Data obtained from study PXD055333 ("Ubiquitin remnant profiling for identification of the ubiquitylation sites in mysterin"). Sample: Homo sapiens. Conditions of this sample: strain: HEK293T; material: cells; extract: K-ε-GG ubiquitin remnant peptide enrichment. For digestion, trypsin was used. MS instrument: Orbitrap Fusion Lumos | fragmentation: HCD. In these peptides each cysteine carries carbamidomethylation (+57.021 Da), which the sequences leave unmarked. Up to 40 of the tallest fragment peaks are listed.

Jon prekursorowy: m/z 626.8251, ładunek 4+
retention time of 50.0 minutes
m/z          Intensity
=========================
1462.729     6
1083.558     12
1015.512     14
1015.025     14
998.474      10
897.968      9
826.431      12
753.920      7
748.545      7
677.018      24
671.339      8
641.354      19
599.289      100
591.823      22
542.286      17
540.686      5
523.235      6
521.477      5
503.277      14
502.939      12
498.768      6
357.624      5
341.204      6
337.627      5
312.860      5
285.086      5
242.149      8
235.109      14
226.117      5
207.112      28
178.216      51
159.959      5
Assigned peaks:
* 826.43 = y6
* 498.77 = y8++ +AV
* 1083.56 = y9 +S
* 542.29 = y9++
* 591.82 = y10++ +V
* 641.35 = y11++ +V
* 753.92 = y13++ +PQ
* 502.94 = y13+++
* 897.97 = y16++ +SSN
* 1015.03 = y18++ +PH
* 677.02 = y18+++
* 235.11 = b2 +SF
* 998.47 = b9
* 207.11 = a2
* 226.12 = internal QP
* 242.15 = internal LQ
* 503.28 = y13+++ M+1
Possible identities: {"SFLQPHSSNPQVVSAVSHQGK(gg)R": "90%"}
Mods: a diglycine remnant of ubiquitin on K21; Calculated monoisotopic mass: 2503.2680 Da; Error: +1.3 ppm; Matched intensity: 50%; Backbone bonds with an ion: 9 of 21; Taxon: Homo sapiens; Residues the ladder does not order: S1-F2, L3-Q4, P5-H6, S7-N9, P10-Q11, A15-V16, S17-R22